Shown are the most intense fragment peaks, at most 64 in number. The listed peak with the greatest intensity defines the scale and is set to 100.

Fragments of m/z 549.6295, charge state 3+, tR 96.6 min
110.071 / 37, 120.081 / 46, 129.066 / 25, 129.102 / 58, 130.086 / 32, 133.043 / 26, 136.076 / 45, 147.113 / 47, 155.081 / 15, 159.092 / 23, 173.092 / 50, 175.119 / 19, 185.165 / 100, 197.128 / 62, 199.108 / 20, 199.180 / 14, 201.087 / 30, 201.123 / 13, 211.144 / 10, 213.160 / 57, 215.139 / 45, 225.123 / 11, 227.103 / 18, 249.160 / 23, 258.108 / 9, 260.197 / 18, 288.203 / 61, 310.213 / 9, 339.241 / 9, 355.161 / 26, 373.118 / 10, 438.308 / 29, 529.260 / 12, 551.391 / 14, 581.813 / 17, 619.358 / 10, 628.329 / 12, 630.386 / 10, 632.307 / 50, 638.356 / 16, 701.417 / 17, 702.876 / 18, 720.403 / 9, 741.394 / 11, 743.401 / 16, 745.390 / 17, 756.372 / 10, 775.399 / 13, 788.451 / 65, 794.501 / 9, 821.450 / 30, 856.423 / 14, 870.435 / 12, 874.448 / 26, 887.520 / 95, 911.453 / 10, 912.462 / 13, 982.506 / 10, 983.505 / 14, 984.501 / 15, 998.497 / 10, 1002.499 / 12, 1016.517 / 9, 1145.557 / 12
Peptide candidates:
#1 EIEIDRLNEQFIK (prob. 0.99)
PTMs: none; Formula: C73H119N19O24; Calculated mass: 1645.8675 Da; Error: -0.5 ppm; Share of listed intensity explained: 21%; Bond coverage: 6 of 12; Protein's organism: Mus musculus; Measured neutral mass: 1645.867 Da; Residues the ladder does not order: E1-I2, D5-N8, E9-F11
What each peak is:
147.113  y1
260.197  y2
581.813  y9^2
638.356  y10^2
702.876  y11^2
983.505  b8
129.102  y1-H2O
130.086  y1-NH3
225.123  b2-H2O
215.139  a2
120.081  Imm-F
984.501  b8 isotope
Likely also present: KPLVLC[Carbamidomethyl]GDLNVAHEEIDLR, charge 4, m/z 548.54; its peaks: y1 175.119, y2 288.203, b3 339.241, b4 438.308, b5 551.391, y7 911.453

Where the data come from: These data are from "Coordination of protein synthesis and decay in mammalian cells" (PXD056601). Species: Mus musculus. The protease used was trypsin. Mass spectrometer: Orbitrap Exploris 480. Fragmentation method: HCD.